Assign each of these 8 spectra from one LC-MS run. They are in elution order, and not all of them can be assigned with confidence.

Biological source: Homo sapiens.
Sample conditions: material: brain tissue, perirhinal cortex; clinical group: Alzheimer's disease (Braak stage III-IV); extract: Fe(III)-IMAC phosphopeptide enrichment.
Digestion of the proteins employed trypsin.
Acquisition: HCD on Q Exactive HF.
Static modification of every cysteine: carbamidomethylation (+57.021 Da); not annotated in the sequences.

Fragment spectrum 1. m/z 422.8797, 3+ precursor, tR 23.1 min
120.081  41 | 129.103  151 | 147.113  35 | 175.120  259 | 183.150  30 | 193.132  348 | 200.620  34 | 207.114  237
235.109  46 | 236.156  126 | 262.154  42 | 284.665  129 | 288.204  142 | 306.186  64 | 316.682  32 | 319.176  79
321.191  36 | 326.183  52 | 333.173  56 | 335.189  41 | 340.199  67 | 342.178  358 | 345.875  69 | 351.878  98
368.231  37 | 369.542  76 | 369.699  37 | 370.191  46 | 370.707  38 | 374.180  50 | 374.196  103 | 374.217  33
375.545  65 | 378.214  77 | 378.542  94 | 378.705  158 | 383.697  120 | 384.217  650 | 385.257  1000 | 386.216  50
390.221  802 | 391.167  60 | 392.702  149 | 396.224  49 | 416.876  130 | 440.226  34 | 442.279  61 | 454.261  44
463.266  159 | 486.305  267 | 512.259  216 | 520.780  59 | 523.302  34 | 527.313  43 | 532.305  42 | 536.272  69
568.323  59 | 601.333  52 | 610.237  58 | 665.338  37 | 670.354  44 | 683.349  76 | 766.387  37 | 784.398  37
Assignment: GGAQVLGS[Phospho]GATLR
Assignment confidence: 0.30
Next best: GGAQVLGSGAT[Phospho]LR, probability 0.25; another sequence or form, probability 0.45
These differ only in where the modification sits.
Precursor neutral mass: 1265.617 Da
Matched peaks (top candidate): 175.120 (y1 +R), 288.204 (y2 +L), 442.279 (y4-H2O), 390.221 (p-H3PO4+++), 416.876 (p-H2O+++)

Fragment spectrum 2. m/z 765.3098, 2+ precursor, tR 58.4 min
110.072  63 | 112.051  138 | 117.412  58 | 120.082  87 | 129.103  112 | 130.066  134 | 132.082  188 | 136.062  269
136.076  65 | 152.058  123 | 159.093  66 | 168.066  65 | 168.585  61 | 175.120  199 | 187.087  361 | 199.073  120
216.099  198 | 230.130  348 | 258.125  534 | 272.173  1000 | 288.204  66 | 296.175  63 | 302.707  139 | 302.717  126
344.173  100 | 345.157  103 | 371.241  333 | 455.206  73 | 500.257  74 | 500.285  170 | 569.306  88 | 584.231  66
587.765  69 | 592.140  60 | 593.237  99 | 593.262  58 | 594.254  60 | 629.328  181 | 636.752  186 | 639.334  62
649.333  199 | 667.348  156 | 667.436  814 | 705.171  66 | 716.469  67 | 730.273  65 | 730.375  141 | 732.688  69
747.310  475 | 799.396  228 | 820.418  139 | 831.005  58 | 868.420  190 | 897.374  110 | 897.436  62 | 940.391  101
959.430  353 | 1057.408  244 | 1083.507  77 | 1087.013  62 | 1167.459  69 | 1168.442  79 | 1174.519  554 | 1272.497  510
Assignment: AWSQCS[Phospho]TEEVPR
Assignment confidence: 0.98
Calculated mass: 1528.6018 Da
Intensity explained: 53%
Precursor neutral mass: 1528.605 Da
Matched peaks: 175.120 (y1 +R), 272.173 (y2 +P), 371.241 (y3 +V), 500.285 (y4 +E), 629.328 (y5 +E), 730.375 (y6 +T), 897.374 (y7 +S[Phospho]), 1057.408 (y8 +C), 593.237 (y9++ +Q), 1272.497 (y10 +S), 636.752 (y10++), 258.125 (b2 +AW), 345.157 (b3 +S), 799.396 (y7-H3PO4), 959.430 (y8-H3PO4), 1167.459 (y9-H2O), 1168.442 (y9-NH3), 584.231 (y9-H2O++), 1174.519 (y10-H3PO4), 587.765 (y10-H3PO4++), 455.206 (b4-H2O), 230.130 (a2), 216.099 (internal SQ), 159.093 (immonium W)

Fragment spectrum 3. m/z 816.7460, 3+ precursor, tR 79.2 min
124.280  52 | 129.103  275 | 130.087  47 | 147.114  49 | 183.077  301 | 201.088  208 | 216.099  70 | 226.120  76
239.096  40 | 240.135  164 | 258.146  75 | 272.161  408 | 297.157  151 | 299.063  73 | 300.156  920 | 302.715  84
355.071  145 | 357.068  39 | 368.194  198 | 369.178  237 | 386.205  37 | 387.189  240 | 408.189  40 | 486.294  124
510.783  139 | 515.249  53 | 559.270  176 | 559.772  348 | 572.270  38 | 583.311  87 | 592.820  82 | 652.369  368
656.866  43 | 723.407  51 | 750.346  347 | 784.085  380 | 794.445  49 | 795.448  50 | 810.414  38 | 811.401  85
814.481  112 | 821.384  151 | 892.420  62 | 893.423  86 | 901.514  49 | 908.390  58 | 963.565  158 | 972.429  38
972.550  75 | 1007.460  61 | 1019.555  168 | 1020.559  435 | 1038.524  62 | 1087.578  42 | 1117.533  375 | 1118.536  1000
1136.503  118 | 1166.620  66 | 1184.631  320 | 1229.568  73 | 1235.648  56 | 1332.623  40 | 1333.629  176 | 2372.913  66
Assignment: RVS[Phospho]QDLEVEKPDASPTSLQLR
Assignment confidence: 0.90
Calculated mass: 2447.2057 Da
Intensity explained: 15%
Precursor neutral mass: 2447.216 Da
Matched peaks: 814.481 (y7), 901.514 (y8 +S), 972.550 (y9 +A), 1087.578 (y10 +D), 1184.631 (y11 +P), 592.820 (y11++), 656.866 (y12++ +K), 908.390 (b7), 1007.460 (b8 +V), 1136.503 (b9 +E), 810.414 (b7-H3PO4), 1038.524 (b9-H3PO4), 1166.620 (b10-H3PO4), 784.085 (p-H3PO4+++)

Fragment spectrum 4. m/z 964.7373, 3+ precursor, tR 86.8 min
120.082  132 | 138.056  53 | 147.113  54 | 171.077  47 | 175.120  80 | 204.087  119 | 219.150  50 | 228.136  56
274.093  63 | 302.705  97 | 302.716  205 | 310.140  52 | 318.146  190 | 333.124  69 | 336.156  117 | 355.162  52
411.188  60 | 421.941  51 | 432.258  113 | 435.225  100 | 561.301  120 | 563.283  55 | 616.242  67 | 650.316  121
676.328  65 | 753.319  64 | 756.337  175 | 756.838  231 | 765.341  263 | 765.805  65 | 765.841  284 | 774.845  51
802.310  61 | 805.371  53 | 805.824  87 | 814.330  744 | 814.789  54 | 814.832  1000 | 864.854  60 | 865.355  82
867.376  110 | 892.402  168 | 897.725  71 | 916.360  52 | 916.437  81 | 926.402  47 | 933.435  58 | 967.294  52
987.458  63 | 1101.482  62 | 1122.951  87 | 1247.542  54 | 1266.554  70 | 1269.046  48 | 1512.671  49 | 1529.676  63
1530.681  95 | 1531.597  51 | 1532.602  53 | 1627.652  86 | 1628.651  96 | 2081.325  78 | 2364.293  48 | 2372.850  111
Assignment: STFVQSPADACTPPDTSS[Phospho]ASEDEGSLR
Assignment confidence: 0.40
Next best: STFVQSPADACTPPDTS[Phospho]SASEDEGSLR, probability 0.35; STFVQSPADACTPPDT[Phospho]SSASEDEGSLR, probability 0.20
These differ only in where the modification sits.
Precursor neutral mass: 2891.190 Da
Matched peaks (top candidate): 175.120 (y1 +R), 432.258 (y4 +GSL), 561.301 (y5 +E), 676.328 (y6 +D), 805.371 (y7 +E), 892.402 (y8 +S), 765.805 (y14++), 1627.652 (y15 +P), 814.330 (y15++), 864.854 (y16++ +T), 336.156 (b3 +STF), 435.225 (b4 +V), 563.283 (b5 +Q), 650.316 (b6 +S), 933.435 (b9 +PAD), 1529.676 (y15-H3PO4), 765.341 (y15-H3PO4++), 805.824 (y15-NH3++), 171.077 (b2-H2O), 318.146 (b3-H2O), 1247.542 (b12-H2O), 228.136 (internal VQ), 310.140 (internal PPD), 333.124 (internal ACT), 355.162 (internal PADA), 411.188 (internal TPPD), 616.242 (internal PADACT), 120.082 (immonium F), 765.841 (y15-H3PO4++ isotope), 814.832 (y15++ isotope), 865.355 (y16++ isotope), 1530.681 (y15-H3PO4 isotope), 1628.651 (y15 isotope)

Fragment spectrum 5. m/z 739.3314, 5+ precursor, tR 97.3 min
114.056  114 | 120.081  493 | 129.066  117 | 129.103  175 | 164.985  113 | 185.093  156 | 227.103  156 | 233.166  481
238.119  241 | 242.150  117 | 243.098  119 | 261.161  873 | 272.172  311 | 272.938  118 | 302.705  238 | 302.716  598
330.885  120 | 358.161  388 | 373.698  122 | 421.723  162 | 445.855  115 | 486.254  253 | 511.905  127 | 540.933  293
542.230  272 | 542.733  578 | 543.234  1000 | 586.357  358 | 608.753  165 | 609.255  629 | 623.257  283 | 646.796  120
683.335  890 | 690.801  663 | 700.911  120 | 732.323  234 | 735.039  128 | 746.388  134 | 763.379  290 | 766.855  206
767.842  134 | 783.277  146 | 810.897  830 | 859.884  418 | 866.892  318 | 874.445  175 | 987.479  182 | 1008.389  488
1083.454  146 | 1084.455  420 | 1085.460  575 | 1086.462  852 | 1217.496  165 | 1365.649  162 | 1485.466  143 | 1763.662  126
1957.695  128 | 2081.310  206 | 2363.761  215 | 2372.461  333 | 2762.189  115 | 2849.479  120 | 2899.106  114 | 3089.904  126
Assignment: [Acetyl]-AEPSAATQSHSISSSSFGAEPSAPGGGGS[Phospho]PGACPALGTK
Assignment confidence: 0.60
Next best: another sequence or form, probability 0.40
Precursor neutral mass: 3691.621 Da
Matched peaks: 586.357 (y6), 746.388 (y7 +C), 373.698 (y7++), 874.445 (y9 +GA), 486.254 (y10++ +P), 732.323 (y16++), 767.842 (y17++ +A), 859.884 (y19++ +PS), 114.056 (b1 +[Acetyl]-A), 243.098 (b2 +E), 129.103 (y1-H2O), 683.335 (y16-H3PO4++), 810.897 (y19-H3PO4++), 646.796 (b13-NH3++), 242.150 (internal ALG), 120.081 (immonium F)

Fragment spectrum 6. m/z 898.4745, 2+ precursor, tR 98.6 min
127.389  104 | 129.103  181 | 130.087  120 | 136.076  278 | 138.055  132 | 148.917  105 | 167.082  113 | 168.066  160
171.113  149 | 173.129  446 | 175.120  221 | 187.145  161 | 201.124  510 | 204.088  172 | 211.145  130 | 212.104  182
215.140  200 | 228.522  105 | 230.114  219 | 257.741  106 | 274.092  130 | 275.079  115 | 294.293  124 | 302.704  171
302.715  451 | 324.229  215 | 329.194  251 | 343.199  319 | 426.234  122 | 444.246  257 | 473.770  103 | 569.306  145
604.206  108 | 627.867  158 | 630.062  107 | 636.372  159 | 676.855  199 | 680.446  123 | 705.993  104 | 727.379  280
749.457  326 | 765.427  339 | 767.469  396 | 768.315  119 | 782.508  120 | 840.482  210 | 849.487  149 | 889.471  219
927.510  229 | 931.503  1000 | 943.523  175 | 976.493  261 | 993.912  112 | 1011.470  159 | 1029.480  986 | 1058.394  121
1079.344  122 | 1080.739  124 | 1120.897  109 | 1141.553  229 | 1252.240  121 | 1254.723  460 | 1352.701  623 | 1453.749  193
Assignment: TLQTPLLPS[Phospho]PVADHVK
Assignment confidence: 0.90
Calculated mass: 1794.9281 Da
Intensity explained: 56%
Precursor neutral mass: 1794.934 Da
Matched peaks: 569.306 (y5), 765.427 (y7 +PV), 1029.480 (y9 +PS[Phospho]), 1352.701 (y12 +PLL), 676.855 (y12++), 1453.749 (y13 +T), 727.379 (y13++), 215.140 (b2 +TL), 343.199 (b3 +Q), 444.246 (b4 +T), 767.469 (b7 +PLL), 129.103 (y1-H2O), 130.087 (y1-NH3), 931.503 (y9-H3PO4), 1011.470 (y9-H2O), 1254.723 (y12-H3PO4), 627.867 (y12-H3PO4++), 426.234 (b4-H2O), 636.372 (b6-H2O), 749.457 (b7-H2O), 187.145 (a2), 849.487 (p-H3PO4++), 889.471 (p-H2O++), 171.113 (internal VA), 211.145 (internal PL), 212.104 (internal QT-H2O), 230.114 (internal QT), 324.229 (internal PLL)

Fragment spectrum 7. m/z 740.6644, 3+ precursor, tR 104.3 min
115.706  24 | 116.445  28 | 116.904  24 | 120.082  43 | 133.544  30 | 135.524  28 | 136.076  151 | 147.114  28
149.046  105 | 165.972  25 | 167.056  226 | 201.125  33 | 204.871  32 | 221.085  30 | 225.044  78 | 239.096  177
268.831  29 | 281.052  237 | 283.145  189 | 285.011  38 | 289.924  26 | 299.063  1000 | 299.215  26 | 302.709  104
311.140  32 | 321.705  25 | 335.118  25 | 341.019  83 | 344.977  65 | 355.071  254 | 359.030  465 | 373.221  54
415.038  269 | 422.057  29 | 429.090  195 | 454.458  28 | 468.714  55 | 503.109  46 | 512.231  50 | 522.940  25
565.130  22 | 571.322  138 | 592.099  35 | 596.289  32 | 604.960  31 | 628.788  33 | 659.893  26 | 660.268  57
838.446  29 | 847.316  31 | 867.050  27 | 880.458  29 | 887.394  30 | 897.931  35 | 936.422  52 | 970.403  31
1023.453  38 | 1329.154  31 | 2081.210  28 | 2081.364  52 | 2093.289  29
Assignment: YFPSSCLDLNSPTS[Phospho]PTPTR
Assignment confidence: 0.80
Next best: YFPSSCLDLNSPT[Phospho]SPTPTR, probability 0.10
These differ only in where the modification sits.
Precursor neutral mass: 2218.971 Da
Matched peaks (top candidate): 373.221 (y3 +PTR), 571.322 (y5 +PT), 936.422 (y8 +PTS[Phospho]), 468.714 (y8++), 1023.453 (y9 +S), 512.231 (y9++), 311.140 (b2 +YF), 970.403 (b8), 838.446 (y8-H3PO4), 283.145 (a2), 120.082 (immonium F), 136.076 (immonium Y)

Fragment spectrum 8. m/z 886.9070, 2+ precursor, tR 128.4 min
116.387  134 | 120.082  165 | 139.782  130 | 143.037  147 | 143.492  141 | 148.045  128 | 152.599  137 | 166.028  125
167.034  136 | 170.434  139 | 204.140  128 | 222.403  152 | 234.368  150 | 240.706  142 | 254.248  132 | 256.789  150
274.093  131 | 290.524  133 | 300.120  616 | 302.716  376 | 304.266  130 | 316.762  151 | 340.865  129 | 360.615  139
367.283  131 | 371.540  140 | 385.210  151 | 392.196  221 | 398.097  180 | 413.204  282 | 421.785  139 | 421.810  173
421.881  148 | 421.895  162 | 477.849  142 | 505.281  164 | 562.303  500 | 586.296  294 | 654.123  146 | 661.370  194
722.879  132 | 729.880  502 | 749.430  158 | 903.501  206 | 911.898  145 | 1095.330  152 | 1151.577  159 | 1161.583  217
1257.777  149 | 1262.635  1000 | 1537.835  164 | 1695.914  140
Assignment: S[Phospho]ETITEEELVGLMNK
Assignment confidence: 0.65
Next best: SET[Phospho]ITEEELVGLMNK, probability 0.35
These differ only in where the modification sits.
Precursor neutral mass: 1771.799 Da
Matched peaks (top candidate): 392.196 (y3 +MNK), 505.281 (y4 +L), 562.303 (y5 +G), 661.370 (y6 +V), 903.501 (y8 +EL), 1161.583 (y10 +EE), 1262.635 (y11 +T), 398.097 (b3 +S[Phospho]ET), 729.880 (y13-H2O++), 300.120 (b3-H3PO4), 413.204 (b4-H3PO4)